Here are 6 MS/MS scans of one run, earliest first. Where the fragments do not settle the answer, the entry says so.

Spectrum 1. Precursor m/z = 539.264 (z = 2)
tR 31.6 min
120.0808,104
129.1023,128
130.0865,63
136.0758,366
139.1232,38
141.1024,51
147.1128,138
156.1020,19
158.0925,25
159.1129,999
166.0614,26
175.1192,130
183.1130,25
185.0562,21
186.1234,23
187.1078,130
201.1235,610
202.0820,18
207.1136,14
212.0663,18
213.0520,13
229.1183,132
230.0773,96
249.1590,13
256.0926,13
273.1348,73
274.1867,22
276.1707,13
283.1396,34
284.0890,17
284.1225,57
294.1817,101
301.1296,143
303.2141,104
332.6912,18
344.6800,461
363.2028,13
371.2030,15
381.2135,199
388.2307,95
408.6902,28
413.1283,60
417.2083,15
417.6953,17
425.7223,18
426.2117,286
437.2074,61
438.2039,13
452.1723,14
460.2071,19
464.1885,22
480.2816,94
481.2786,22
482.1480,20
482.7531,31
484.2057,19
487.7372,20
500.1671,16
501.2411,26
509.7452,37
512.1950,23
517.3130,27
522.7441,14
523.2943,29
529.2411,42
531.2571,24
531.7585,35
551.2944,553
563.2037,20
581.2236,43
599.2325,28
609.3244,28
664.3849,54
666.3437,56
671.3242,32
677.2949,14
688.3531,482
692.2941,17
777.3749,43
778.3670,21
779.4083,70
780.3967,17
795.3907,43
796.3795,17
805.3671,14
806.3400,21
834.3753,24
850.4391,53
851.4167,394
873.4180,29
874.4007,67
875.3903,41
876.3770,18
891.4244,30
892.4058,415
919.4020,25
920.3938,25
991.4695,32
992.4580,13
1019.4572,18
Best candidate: SVNE(-h2o)GEVSFK (confidence 30%); else S(-h2o)VNEGEVSFK (confidence 20%); else anything else (confidence 50%)
The fragments leave the site open.
Assignments (top candidate):
| m/z | ion |
|---|---|
| 120.08 | imm. F |
| 129.10 | y1-H2O |
| 130.09 | y1-NH3 |
| 147.11 | y1 |
| 159.11 | a2 |
| 187.11 | b2 |
| 276.17 | y2-H2O |
| 283.14 | b3-H2O |
| 284.12 | b3-NH3 |
| 294.18 | y2 |
| 363.20 | y3-H2O |
| 381.21 | y3 |
| 437.21 | y8-H2O++ |
| 480.28 | y4 |
| 581.22 | b6-NH3 |
| 609.32 | y5 |
| 666.34 | y6 |
| 777.37 | y7 |
| 873.42 | y8-H2O |
| 874.40 | y8-NH3 |
| 891.42 | y8 |

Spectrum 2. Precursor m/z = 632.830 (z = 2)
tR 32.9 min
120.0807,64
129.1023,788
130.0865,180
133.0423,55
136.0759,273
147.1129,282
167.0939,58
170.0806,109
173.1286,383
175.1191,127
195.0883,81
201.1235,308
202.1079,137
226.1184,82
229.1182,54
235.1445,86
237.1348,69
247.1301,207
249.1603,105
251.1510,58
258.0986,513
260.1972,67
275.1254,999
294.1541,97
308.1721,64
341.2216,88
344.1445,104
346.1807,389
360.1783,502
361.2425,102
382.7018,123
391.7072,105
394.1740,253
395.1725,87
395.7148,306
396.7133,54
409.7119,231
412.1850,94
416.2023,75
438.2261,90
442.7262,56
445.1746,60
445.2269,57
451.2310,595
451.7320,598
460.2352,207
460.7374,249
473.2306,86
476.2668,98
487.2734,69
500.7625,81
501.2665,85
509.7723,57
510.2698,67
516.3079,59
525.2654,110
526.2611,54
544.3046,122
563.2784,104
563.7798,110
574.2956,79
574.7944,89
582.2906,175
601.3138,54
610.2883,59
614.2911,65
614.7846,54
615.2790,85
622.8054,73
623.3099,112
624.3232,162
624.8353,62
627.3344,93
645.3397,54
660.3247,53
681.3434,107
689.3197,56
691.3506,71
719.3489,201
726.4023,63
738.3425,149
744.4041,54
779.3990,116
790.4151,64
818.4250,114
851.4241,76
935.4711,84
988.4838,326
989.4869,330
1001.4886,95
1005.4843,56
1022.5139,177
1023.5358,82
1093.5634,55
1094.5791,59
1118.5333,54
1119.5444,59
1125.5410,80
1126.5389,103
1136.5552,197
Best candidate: KNSGVTW(ox)DTLK (confidence 40%); else anything else (confidence 60%)
Assignments:
| m/z | ion |
|---|---|
| 129.10 | y1-H2O |
| 130.09 | y1-NH3 |
| 147.11 | y1 |
| 226.12 | b2-NH3 |
| 260.20 | y2 |
| 361.24 | y3 |
| 476.27 | y4 |
| 624.32 | p-NH3++ |
| 660.32 | y5-H2O |
| 779.40 | y6 |
| 935.47 | y8 |
| 1005.48 | y9-NH3 |
| 1022.51 | y9 |
| 1118.53 | b10 |
| 1119.54 | y10-NH3 |
| 1136.56 | y10 |

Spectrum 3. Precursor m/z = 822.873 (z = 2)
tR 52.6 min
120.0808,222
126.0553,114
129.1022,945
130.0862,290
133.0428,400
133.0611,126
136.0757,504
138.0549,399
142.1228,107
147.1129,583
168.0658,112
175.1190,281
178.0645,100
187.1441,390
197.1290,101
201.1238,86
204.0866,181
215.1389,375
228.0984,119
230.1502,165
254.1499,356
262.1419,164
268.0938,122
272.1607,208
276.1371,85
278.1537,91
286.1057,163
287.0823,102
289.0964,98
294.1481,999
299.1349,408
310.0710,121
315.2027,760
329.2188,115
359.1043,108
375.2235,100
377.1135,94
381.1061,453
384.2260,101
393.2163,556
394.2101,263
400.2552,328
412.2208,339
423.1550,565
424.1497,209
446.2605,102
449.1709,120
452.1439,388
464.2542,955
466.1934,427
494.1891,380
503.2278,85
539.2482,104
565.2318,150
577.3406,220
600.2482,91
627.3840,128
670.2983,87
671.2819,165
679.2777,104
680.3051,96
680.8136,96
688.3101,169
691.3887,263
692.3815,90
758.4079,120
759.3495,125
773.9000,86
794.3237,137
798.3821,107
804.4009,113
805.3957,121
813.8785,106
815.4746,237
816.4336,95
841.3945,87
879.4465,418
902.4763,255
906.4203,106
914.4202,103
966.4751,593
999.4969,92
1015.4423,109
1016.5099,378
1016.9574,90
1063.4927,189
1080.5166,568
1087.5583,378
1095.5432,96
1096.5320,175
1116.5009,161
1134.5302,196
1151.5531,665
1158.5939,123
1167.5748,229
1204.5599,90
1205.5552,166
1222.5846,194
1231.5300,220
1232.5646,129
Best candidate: ITGC(triox)AANSGMNIAVM(ox)K (confidence 90%)
Assignments:
| m/z | ion |
|---|---|
| 129.10 | y1-H2O |
| 130.09 | y1-NH3 |
| 147.11 | y1 |
| 187.14 | a2 |
| 197.13 | b2-H2O |
| 215.14 | b2 |
| 230.15 | y2-CH4SO |
| 254.15 | b3-H2O |
| 272.16 | b3 |
| 276.14 | y2-H2O |
| 294.15 | y2 |
| 310.07 | int TGC(triox) |
| 329.22 | y3-CH4SO |
| 381.11 | int TGC(triox)A |
| 393.22 | y3 |
| 400.26 | y4-CH4SO |
| 423.16 | b4 |
| 464.25 | y4 |
| 466.19 | a5 |
| 494.19 | b5 |
| 565.23 | b6 |
| 577.34 | y5 |
| 627.38 | y6-CH4SO |
| 679.28 | b7 |
| 691.39 | y6 |
| 805.40 | y7-NH3 |
| 879.45 | y8 |
| 902.48 | y9-CH4SO |
| 966.48 | y9 |
| 1063.49 | y10-NH3 |
| 1080.52 | y10 |
| 1087.56 | y11-CH4SO |
| 1134.53 | y11-NH3 |
| 1151.55 | y11 |
| 1158.59 | y12-CH4SO |
| 1205.56 | y12-NH3 |
| 1222.58 | y12 |

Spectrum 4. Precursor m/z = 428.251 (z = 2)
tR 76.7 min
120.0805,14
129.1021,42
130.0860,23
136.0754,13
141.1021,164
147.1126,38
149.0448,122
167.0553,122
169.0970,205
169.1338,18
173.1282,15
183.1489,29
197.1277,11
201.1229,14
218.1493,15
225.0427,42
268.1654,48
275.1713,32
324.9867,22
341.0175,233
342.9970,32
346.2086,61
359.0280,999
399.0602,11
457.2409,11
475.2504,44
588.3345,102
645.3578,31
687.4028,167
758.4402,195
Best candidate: PAVLEAGAK (confidence 99%)
Assignments:
| m/z | ion |
|---|---|
| 129.10 | y1-H2O |
| 130.09 | y1-NH3 |
| 141.10 | a2 |
| 147.11 | y1 |
| 169.10 | b2 |
| 201.12 | y2-NH3 |
| 218.15 | y2 |
| 268.17 | b3 |
| 275.17 | y3 |
| 346.21 | y4 |
| 457.24 | y5-H2O |
| 475.25 | y5 |
| 588.33 | y6 |
| 687.40 | y7 |
| 758.44 | y8 |

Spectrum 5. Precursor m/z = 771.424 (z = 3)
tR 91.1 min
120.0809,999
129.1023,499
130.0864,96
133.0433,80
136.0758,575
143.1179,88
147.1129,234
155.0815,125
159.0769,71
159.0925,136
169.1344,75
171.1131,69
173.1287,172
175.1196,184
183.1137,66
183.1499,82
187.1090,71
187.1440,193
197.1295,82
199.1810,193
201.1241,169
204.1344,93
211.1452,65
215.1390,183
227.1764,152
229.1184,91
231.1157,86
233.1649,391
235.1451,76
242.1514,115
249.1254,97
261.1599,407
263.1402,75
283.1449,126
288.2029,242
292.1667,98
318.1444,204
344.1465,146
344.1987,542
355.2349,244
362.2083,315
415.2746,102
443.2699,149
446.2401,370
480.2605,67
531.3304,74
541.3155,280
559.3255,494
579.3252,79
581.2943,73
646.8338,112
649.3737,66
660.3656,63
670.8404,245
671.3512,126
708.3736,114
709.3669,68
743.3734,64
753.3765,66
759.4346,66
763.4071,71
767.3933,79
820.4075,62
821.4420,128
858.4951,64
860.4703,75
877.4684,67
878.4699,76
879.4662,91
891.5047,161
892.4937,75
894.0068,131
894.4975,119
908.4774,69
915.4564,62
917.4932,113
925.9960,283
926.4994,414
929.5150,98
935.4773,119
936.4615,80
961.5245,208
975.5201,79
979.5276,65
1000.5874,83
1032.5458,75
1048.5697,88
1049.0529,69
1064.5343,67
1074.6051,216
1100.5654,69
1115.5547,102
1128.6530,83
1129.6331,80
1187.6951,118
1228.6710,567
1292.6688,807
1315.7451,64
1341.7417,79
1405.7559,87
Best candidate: IFTVPGYKIPM(ox)LNIEVSAFR at M+1 (confidence 95%)
Assignments:
| m/z | ion |
|---|---|
| 120.08 | imm. F |
| 136.08 | imm. Y |
| 175.12 | y1 |
| 233.16 | a2 |
| 261.16 | b2 |
| 318.14 | int PGY |
| 344.20 | b3-H2O |
| 362.21 | b3 |
| 443.27 | b4-H2O |
| 446.24 | int PGYK |
| 480.26 | y4 |
| 559.33 | int PGYKI |
| 579.33 | y5 |
| 646.83 | y11++ |
| 708.37 | y6 |
| 821.44 | y7 |
| 877.47 | y15++ |
| 917.49 | y8-H2O |
| 926.00 | y16++ |
| 926.50 | y16++ isotope |
| 935.48 | y8 |
| 975.52 | y17++ |
| 1048.57 | y9 |
| 1228.67 | y11-CH4SO |
| 1292.67 | y11 |
| 1405.76 | y12 |

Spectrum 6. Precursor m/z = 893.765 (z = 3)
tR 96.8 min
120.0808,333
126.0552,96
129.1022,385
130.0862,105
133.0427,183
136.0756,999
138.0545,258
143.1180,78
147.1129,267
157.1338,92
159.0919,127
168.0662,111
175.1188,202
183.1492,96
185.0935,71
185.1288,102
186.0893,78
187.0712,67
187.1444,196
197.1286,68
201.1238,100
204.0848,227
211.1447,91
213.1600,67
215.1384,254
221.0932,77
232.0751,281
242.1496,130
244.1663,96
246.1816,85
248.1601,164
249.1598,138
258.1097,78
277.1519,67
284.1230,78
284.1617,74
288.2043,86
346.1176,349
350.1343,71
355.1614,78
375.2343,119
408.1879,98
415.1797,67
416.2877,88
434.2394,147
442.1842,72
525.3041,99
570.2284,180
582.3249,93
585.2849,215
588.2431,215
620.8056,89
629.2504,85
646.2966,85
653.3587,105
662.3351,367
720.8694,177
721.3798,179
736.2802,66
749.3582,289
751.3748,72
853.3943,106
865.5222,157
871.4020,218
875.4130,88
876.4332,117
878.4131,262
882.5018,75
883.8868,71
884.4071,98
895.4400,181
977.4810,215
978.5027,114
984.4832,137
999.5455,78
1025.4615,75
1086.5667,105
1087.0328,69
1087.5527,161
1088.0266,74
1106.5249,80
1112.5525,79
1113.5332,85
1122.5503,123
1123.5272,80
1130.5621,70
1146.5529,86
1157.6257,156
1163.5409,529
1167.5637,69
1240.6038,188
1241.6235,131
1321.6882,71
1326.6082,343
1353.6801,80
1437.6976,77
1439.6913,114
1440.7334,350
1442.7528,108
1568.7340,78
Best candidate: ELGC(cam)GAPSVLQGALYGEVESPMWTK (confidence 90%)
Assignments:
| m/z | ion |
|---|---|
| 129.10 | y1-H2O |
| 130.09 | y1-NH3 |
| 133.04 | imm. C(cam) |
| 136.08 | imm. Y |
| 147.11 | y1 |
| 159.09 | imm. W |
| 215.14 | a2 |
| 242.15 | int GAL |
| 248.16 | y2 |
| 284.16 | int PSV |
| 346.12 | int GC(cam)GA |
| 350.13 | int YGE |
| 415.18 | int PMW |
| 434.24 | y3 |
| 442.18 | b4-H2O |
| 525.30 | int PSVLQ |
| 570.23 | b6-H2O |
| 582.32 | int PSVLQG |
| 588.24 | b6 |
| 662.34 | y5 |
| 749.36 | y6 |
| 853.39 | b9-H2O |
| 871.40 | b9 |
| 878.41 | y7 |
| 977.48 | y8 |
| 984.48 | b10 |
| 1106.52 | y9 |
| 1112.55 | b11 |
| 1163.54 | y10 |
| 1240.60 | b13 |
| 1326.61 | y11 |
| 1353.68 | b14 |
| 1439.69 | y12 |

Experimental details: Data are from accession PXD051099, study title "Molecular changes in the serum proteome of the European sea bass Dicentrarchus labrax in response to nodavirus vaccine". Biological source: Dicentrarchus labrax. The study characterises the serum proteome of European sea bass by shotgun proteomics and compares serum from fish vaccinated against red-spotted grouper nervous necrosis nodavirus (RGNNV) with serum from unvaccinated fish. The sample: material: blood serum. The enzyme used for digestion was trypsin. The experiment used Orbitrap Exploris 480 as its mass spectrometer.